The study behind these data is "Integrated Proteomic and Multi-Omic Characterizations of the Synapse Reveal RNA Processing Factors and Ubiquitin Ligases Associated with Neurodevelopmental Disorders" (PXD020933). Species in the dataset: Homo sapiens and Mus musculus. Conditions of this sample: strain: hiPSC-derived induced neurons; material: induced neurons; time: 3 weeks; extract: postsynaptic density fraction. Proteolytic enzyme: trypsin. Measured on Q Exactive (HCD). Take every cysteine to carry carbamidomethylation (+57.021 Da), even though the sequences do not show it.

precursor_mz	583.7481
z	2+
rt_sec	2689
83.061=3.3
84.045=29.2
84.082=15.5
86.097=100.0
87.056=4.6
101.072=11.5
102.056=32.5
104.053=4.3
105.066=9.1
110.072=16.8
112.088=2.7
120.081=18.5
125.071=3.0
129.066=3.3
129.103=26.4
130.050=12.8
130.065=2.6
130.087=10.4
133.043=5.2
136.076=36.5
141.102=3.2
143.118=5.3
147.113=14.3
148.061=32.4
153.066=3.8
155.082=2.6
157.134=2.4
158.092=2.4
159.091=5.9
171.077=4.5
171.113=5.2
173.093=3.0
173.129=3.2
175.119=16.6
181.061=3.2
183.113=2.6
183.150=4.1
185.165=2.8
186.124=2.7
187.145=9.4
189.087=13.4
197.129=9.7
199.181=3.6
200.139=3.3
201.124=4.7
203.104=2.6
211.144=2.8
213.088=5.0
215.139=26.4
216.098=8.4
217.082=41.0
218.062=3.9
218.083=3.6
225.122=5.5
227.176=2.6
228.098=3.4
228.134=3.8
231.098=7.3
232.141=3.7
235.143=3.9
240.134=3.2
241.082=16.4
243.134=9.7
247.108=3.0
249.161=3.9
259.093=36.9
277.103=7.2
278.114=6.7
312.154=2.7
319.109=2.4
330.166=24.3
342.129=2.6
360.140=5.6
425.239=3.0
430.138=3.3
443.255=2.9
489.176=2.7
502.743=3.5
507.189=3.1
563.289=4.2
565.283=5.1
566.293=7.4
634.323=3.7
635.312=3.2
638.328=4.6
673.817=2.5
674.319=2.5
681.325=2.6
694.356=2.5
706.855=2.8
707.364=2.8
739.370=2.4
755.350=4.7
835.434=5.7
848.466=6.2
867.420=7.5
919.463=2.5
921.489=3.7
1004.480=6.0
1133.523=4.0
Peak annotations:
mz,ion
148.061,y1 +E
277.103,y2 +E
507.189,y4 +TE
217.082,b2 +SE
330.166,b3 +L
443.255,b4 +L
130.050,y1-H2O
259.093,y2-H2O
312.154,b3-H2O
425.239,b4-H2O
189.087,a2
319.109,GCT internal
342.129,TEE-H2O internal
360.140,TEE internal
84.045,immonium E-H2O
86.097,immonium L/I
102.056,immonium E
133.043,immonium C(cam)
First choice: SELLGCTEEE
Assignment confidence: very high, 99%
Mods: only the fixed ones; Mass error: +0.7 ppm; Matched intensity: 41%; Organism: Homo sapiens; Observed mass: 1165.482 Da; Stretches of unproven order: S1-E2, G5-C6, T7-E8